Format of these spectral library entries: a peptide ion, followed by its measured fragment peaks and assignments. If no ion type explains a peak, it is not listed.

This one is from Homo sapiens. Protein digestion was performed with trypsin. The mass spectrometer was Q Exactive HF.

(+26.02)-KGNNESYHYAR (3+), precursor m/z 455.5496
409.220,"100" <y3>; 110.072,"91" <imm. H>; 136.076,"68" <imm. Y>; 175.119,"57" <y1>; 546.278,"46" <y4>; 273.642,"44" <y4 2+>; 102.055,"30" <imm. E>; 449.873,"23" <p-NH3 3+>; 246.156,"20" <y2>; 552.240,"17" <b5-NH3>;
796.371,"17" <y6>; 709.342,"16" <y5>; 423.200,"16" <b4-NH3>; 301.129,"15" <int(YH)>; 639.271,"15" <b6-NH3>; 440.224,"13" <b4>; 155.118,"8" <b1>; 212.103,"7" <b4-NH3 2+>; 656.299,"6" <b6>; 273.134,"5" <int(YH-CO)>;
802.343,"5" <b7-NH3>; 819.367,"5" <b7>; 112.088,"4" <imm. R-NH3>; 158.092,"4" <y1-NH3>; 244.092,"4" <int(NE)>
Assignment confidence: 0.85

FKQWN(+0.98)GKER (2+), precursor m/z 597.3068
489.277,"100" <y4>; 790.383,"83" <y6>; 918.440,"77" <y7>; 604.305,"62" <y5>; 276.171,"47" <b2>; 175.119,"38" <y1>; 120.081,"33" <imm. F>; 404.229,"32" <b3>; 901.418,"32" <y7-NH3>; 450.720,"23" <y7-H2O 2+>;
523.771,"21" <y8 2+>; 451.213,"20" <y7-NH3 2+>; 900.433,"18" <y7-H2O>; 472.251,"12" <y4-NH3>; 587.280,"10" <y5-NH3>; 259.144,"5" <b2-NH3>; 304.162,"5" <y2>; 258.161,"5" <b2-H2O>; 186.124,"4" <int(GK)>; 773.362,"3" <y6-NH3>;
386.219,"3" <b3-H2O>; 257.161,"3" <int(KQ)>; 586.290,"3" <y5-H2O>; 302.655,"2" <y5 2+>; 387.206,"2" <b3-NH3>; 287.146,"2" <b4-NH3 2+>; 588.296,"2" <p-H2O 2+>
Assignment confidence: 0.99

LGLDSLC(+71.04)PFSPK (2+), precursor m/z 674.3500
120.081,"100" <imm. F>; 575.319,"84" <y5>; 129.102,"81" <y1-H2O>; 949.481,"41" <y8>; 147.113,"35" <y1>; 171.113,"33" <b2>; 749.359,"32" <y6>; 244.166,"27" <y2>
Assignment confidence: 0.90